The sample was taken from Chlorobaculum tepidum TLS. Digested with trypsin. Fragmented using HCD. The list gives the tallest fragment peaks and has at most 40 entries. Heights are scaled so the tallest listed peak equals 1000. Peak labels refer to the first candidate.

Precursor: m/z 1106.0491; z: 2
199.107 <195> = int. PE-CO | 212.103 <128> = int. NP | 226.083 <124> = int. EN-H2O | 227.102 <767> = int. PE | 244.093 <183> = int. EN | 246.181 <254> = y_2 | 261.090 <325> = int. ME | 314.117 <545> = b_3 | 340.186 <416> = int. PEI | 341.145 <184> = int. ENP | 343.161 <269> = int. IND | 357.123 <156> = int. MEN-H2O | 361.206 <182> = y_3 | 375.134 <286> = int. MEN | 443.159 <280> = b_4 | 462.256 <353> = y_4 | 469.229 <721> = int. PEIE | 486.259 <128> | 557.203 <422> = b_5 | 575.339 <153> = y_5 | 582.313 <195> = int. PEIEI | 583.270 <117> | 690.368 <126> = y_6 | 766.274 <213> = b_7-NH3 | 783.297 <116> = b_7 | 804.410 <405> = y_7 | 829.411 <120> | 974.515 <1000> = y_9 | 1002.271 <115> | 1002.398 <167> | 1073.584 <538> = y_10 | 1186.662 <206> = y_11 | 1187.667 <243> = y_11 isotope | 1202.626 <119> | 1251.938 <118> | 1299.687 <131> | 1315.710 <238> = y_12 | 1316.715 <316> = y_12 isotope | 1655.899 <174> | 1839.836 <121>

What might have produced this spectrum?
[Gln->pyro-Glu]-QAMENPEIEIVGINDLTDVK
Match confidence: 0.99

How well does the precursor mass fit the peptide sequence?
theoretical_mz=1106.0461; error=+2.7 ppm.

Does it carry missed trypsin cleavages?
Missed cleavages: none.